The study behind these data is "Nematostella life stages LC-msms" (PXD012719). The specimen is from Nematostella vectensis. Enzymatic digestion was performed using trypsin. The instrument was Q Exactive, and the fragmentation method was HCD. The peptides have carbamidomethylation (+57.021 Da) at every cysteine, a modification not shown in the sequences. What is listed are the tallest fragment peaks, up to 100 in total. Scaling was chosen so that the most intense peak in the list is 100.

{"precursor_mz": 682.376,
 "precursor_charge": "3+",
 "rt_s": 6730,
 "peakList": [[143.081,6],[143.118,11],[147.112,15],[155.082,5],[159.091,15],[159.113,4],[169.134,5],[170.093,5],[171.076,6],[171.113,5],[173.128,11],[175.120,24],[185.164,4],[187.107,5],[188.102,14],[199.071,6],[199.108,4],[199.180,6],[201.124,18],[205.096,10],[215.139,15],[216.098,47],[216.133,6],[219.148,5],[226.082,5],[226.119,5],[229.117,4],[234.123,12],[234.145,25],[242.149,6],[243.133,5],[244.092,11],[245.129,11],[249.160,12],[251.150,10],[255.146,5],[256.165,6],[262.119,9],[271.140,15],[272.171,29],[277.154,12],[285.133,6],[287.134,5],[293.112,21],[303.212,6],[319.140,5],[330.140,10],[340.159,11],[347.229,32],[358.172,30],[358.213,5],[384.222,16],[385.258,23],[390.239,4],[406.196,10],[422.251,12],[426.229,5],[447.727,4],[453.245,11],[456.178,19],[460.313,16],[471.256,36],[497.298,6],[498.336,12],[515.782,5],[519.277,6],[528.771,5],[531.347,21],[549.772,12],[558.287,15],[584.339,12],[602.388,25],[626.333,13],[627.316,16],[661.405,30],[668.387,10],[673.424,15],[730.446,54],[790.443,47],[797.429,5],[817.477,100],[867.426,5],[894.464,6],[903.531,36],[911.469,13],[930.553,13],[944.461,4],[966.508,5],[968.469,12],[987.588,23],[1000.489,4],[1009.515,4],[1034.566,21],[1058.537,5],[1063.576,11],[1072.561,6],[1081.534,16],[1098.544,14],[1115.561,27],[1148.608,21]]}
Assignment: (carb)-KLHFVENFGLSGAAAIISK 65% / K(carb)LHFVENFGLSGAAAIISK 20%
From protein: ADP/ATP translocase (NEMVEDRAFT_v1g239511, A7RN38) | Residues: 6-24 | Species: Nematostella vectensis | Precursor neutral mass: 2044.106 Da
Assignments, assuming the first: 147.112 y1; 234.145 y2; 347.229 y3; 460.313 y4; 531.347 y5; 602.388 y6; 673.424 y7; 730.446 y8; 817.477 y9; 930.553 y10; 987.588 y11; 422.251 b3; 668.387 b5; 797.429 b6; 911.469 b7; 1058.537 b8; 1115.561 b9; 558.287 b9^2; 216.133 y2-18; 447.727 b7-17^2; 1098.544 b9-17; 549.772 b9-17^2; 216.098 internal SGA; 256.165 internal AAI; 271.140 internal GAAA; 287.134 internal SGAA; 319.140 internal NFG